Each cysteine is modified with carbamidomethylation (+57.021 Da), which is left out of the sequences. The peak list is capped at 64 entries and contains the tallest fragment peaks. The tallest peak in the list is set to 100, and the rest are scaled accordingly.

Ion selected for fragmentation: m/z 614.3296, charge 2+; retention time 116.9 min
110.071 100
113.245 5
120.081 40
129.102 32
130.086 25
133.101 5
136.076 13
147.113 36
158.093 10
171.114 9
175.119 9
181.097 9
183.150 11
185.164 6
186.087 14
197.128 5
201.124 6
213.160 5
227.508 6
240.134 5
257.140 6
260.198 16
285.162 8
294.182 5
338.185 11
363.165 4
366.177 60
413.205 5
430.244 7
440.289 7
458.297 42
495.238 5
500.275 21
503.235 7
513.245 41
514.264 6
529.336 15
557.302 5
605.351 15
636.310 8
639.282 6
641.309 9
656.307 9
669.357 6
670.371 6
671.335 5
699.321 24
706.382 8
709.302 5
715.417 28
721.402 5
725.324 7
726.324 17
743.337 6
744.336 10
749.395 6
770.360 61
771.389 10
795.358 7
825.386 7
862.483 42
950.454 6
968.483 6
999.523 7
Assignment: [Formyl]-TVHFWAPTLK
P(correct): 85%
Modifications: formylation on the N-terminus
Molecular formula: C60H86N14O14
Calculated monoisotopic mass: 1226.6448 Da
Intensity explained: 65%
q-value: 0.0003
Order not shown by the fragments: T1-V2, P7-T8
Ions assigned: 110.071 immonium H, 120.081 immonium F, 129.102 y1-H2O, 130.086 y1-NH3, 147.113 y1, 201.124 a2, 260.198 y2, 338.185 a3, 366.177 b3, 440.289 y4-H2O, 458.297 y4, 495.238 b4-H2O, 500.275 y8^2+, 513.245 b4, 529.336 y5, 699.321 b5, 715.417 y6, 770.360 b6, 862.483 y7, 950.454 b8-H2O

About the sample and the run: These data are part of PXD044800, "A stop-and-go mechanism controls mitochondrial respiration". Organism of origin: Saccharomyces cerevisiae. Digestion of the proteins employed trypsin. Mass spectrometer used: Orbitrap Exploris 480.